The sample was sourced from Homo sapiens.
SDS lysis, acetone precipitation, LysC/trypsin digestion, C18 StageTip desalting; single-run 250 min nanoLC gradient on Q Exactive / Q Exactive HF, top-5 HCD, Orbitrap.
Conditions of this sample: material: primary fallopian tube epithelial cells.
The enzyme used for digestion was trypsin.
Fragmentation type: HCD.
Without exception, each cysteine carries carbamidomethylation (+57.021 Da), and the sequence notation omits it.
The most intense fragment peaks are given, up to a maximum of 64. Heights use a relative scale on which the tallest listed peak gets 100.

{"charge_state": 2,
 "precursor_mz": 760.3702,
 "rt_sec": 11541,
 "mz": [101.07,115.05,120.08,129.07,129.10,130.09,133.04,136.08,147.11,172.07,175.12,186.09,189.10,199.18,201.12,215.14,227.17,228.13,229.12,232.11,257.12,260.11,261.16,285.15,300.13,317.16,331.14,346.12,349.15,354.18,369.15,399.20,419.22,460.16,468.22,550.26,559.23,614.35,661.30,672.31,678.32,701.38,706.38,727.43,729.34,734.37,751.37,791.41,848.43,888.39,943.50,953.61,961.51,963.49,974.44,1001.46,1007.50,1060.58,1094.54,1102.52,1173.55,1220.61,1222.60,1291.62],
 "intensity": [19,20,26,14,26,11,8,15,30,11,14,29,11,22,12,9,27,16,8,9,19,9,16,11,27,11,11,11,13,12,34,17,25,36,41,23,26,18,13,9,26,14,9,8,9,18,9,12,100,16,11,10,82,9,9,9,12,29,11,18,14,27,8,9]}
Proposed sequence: [Carbamyl]-AGQCVIGLQMGTNK (prob. 0.99)
PTMs: carbamylation on the N-terminus
Molecular formula: C61H106N20O21S2
Bond coverage: 12 of 13
From protein: Calponin-2 (CNN2, Q99439)
Residues: 161-174
Ion assignments: 101.07 -> imm Q | 115.05 -> b1 | 129.10 -> y1-H2O | 130.09 -> y1-NH3 | 133.04 -> imm C(cam) | 147.11 -> y1 | 172.07 -> b2 | 186.09 -> GQ internal | 232.11 -> CV-CO internal | 260.11 -> CV internal | 261.16 -> y2 | 300.13 -> b3 | 346.12 -> GQC internal | 419.22 -> y4 | 460.16 -> b4 | 550.26 -> y5 | 559.23 -> b5 | 661.30 -> y6-NH3 | 672.31 -> b6 | 678.32 -> y6 | 729.34 -> b7 | 751.37 -> prec-H2O²⁺ | 791.41 -> y7 | 848.43 -> y8 | 943.50 -> y9-H2O | 961.51 -> y9 | 1060.58 -> y10 | 1220.61 -> y11